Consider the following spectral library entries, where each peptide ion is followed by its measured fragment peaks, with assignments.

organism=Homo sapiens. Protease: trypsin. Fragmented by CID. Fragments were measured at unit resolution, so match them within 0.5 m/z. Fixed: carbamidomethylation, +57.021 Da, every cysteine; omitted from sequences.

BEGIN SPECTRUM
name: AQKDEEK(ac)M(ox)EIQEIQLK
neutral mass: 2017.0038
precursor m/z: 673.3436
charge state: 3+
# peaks
1260.8[76] = b10
1147.7[190] = b9 or y9
1001.8[126] = y8 iso1
1000.8[182] = y8
937.8[72]
936.7[379] = b15(2+)
928.8[109]
927.9[97]
911.2[72]
910.4[509] = y14(2+)
901.4[134]
880.3[184] = b14(2+)
872.6[211] = y7 iso1
871.7[511] = y7
846.3[174] = y13(2+)
816.7[158]
816.0[101] = b13(2+)
813.6[104]
812.6[195]
811.6[250]
810.6[198]
809.6[76]
760.6[98]
759.7[710]
758.6[999] = y6
741.6[187] = y6-17
701.4[95] = b6
695.7[76]
695.0[155] = b11(2+)
664.7[305]
663.7[390]
662.3[205]
661.6[120]
659.6[220] = y10(2+)
656.4[128]
655.5[235]
654.5[120]
652.2[463]
650.7[106]
649.6[349]
647.2[163]
646.4[79]
638.4[203]
631.5[352] = y5 iso1
630.7[802] = y5
622.5[101]
621.9[79] = b10-18(2+)
617.0[307]
615.6[70]
613.5[67] = y5-17
601.3[73]
574.4[844] = y9(2+) or b9(2+)
572.4[83] = b5
566.1[143]
565.2[183]
556.6[69]
551.6[84]
542.5[92]
509.9[142] = b8(2+)
502.2[82]
501.2[286]
436.5[157] = b7(2+) or y7(2+)
388.4[132] = y3
371.3[106] = y3-17
END SPECTRUM
Confidence: probable